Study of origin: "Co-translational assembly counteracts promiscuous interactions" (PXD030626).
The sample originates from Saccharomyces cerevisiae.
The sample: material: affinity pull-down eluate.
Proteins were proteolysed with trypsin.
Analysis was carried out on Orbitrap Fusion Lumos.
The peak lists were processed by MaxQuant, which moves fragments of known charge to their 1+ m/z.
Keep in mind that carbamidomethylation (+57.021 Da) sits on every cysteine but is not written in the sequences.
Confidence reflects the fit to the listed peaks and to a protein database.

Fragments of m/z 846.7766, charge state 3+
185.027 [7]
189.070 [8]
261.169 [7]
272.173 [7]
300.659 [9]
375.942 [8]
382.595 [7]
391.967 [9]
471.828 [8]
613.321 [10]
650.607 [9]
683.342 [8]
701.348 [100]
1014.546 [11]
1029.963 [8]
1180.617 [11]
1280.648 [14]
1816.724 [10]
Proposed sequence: LNTGVQPDNVLEMLLSLPPGSESK (possible)
Observed mass: 2537.308 Da
Marked peaks:
b6	613.321
y7-H2O	683.342
y7	701.348
y10	1014.546
b12	1280.648